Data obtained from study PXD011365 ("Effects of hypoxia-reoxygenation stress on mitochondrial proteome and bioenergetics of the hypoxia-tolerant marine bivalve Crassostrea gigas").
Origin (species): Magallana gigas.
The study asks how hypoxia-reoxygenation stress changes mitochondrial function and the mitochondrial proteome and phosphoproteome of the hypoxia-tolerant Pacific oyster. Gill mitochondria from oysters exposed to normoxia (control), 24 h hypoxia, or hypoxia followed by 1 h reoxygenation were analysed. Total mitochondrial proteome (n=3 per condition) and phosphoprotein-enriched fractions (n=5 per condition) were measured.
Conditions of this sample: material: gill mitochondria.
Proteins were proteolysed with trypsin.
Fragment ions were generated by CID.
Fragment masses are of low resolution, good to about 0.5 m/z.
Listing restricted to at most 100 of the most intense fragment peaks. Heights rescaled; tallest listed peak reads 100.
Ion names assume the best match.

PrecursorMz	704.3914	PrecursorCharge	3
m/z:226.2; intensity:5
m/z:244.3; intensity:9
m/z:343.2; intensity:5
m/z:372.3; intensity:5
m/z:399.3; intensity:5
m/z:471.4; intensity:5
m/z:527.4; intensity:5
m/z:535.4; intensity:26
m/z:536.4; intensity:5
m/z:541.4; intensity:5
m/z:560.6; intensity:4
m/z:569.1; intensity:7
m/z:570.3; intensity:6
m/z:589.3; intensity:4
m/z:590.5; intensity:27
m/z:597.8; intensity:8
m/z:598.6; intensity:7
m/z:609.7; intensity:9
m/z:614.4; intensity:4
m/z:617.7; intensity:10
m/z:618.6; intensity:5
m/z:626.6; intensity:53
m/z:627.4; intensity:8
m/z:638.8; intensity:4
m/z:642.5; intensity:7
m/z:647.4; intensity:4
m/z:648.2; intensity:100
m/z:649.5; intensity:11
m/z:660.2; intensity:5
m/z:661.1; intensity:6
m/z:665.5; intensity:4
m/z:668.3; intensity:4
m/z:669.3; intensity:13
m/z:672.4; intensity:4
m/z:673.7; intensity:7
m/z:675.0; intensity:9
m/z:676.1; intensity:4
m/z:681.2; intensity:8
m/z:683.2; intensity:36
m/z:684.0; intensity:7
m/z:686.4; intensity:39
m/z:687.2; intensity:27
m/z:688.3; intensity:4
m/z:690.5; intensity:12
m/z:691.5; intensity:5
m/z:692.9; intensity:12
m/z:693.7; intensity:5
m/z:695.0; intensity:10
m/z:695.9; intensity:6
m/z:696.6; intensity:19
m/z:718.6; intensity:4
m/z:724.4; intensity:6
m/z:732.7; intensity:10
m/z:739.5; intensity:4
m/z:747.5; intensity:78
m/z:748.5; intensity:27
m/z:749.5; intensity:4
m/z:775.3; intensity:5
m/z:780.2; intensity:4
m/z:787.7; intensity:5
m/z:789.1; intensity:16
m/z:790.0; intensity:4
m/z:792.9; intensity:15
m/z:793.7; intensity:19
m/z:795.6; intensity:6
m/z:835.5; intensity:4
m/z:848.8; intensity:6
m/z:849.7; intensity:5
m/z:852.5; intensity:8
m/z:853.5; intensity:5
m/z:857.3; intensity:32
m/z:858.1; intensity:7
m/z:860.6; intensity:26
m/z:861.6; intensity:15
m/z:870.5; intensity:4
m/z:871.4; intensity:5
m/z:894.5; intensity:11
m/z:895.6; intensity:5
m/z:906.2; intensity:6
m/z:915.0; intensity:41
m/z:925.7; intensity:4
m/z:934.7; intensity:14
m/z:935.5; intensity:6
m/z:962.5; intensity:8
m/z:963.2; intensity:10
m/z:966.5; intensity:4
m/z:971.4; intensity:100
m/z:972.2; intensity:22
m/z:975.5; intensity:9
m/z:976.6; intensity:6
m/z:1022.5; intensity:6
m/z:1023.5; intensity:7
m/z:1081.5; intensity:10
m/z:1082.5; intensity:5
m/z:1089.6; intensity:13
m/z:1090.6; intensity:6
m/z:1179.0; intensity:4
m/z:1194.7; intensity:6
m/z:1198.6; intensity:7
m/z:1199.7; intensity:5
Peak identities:
m/z 244.3: y_2 +PK
m/z 372.3: y_3 +Q
m/z 535.4: y_4 +Y
m/z 860.6: y_7 +IVL
m/z 975.5: y_8 +D
m/z 1089.6: y_9 +N
m/z 609.7: y_10^2+ +K
m/z 792.9: y_13^2+ +YGF
m/z 857.3: y_14^2+ +K
m/z 971.4: y_16^2+ +LD
m/z 399.3: b_4
m/z 527.4: b_5 +K
m/z 690.5: b_6 +Y
m/z 894.5: b_8 +GF
m/z 626.6: b_11^2+ +KND
m/z 732.7: b_13^2+ +IV
m/z 789.1: b_14^2+ +L
m/z 870.5: b_15^2+ +Y
m/z 934.7: b_16^2+ +Q
m/z 226.2: y_2-H2O
m/z 672.4: b_6-H2O
m/z 683.2: y_11^2+ or b_12^2+
m/z 747.5: y_6 or b_7
m/z 691.5: b_6 isotope
m/z 861.6: y_7 isotope
m/z 895.6: b_8 isotope
m/z 976.6: y_8 isotope
m/z 1090.6: y_9 isotope
Best match: AVLDKYGFKNDIVLYQPK
Posterior probability: 99%
Chemical formula: C100H155N23O27
Bonds covered: 12 of 17
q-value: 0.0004
Precursor neutral mass: 2110.152 Da